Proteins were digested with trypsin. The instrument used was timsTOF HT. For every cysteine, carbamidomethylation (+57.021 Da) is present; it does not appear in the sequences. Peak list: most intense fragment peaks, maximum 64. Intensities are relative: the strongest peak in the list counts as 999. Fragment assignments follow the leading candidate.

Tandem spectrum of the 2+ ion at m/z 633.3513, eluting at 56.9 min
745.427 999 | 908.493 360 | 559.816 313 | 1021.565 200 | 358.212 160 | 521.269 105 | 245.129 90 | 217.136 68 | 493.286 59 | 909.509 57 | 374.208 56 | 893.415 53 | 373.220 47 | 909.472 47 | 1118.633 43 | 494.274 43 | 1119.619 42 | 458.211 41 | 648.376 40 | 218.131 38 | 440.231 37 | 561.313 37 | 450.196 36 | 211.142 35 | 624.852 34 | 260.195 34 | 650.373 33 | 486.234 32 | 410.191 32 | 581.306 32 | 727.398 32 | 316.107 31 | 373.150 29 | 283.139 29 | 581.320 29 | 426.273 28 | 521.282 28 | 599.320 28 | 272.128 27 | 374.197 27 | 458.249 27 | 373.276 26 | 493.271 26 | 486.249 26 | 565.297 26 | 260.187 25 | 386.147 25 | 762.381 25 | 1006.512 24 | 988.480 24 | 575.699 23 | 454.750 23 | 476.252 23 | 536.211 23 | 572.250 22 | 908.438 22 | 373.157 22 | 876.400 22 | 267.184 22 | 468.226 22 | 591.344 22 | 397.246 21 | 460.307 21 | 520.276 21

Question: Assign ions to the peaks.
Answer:
- y2 +LK, 260.20
- y3 +I, 373.28
- y4 +S, 460.31
- y5 +M, 591.34
- y6 +G, 648.38
- y7 +P, 745.43
- y7++, 373.22
- y8 +Y, 908.49
- y8++, 454.75
- y9 +L, 1021.57
- y10 +P, 1118.63
- y10++, 559.82
- b2 +FP, 245.13
- b3 +L, 358.21
- b4 +Y, 521.28
- b8, 893.42
- b9 +I, 1006.51
- b9-H2O, 988.48
- a2, 217.14
- internal PL, 211.14
- internal PGMS, 373.16
- internal PLY, 374.21
- internal PGMSIL, 599.32

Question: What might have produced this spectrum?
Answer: FPLYPGMSILK
Probability: 99%

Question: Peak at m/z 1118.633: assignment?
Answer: Ion y10 is the peak at m/z 1118.633: the last 10 residues (PLYPGMSILK), charge 1+.

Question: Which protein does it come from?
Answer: Serine hydroxymethyltransferase (glyA, A0ABY6HW69), residues 426 to 436.